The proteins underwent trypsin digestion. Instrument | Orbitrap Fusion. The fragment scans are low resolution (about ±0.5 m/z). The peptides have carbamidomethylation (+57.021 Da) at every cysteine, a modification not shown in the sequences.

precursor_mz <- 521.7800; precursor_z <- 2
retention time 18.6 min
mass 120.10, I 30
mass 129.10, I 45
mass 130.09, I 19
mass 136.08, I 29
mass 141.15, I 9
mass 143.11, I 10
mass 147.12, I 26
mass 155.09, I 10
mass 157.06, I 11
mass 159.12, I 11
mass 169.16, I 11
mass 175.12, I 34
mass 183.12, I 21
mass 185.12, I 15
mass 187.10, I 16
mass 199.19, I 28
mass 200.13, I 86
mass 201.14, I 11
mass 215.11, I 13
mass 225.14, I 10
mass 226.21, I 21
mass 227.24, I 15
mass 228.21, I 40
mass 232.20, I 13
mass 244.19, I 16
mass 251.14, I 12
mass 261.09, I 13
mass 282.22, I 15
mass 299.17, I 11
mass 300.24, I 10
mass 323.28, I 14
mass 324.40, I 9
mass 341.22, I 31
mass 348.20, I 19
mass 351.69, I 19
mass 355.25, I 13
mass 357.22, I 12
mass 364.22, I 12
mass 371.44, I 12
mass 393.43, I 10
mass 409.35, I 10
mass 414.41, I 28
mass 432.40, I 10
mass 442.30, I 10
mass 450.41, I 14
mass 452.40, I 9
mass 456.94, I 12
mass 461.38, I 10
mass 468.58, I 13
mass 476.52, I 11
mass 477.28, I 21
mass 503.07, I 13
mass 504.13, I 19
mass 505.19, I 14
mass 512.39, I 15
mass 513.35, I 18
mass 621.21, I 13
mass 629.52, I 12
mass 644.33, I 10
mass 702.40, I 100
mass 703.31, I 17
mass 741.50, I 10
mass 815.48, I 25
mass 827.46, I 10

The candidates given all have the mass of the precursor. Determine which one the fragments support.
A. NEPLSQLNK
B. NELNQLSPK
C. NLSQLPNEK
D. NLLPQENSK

NLLPQENSK, labeled D.

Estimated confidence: 98%
Peak annotations: y6 702.40, a2 200.13, y1-H2O 129.10, b2 228.21, b3 341.22, y1 147.12, y7 815.48, y4 477.28, y6++ 351.69, y3 348.20, y6 iso1 703.31, b3-H2O 323.28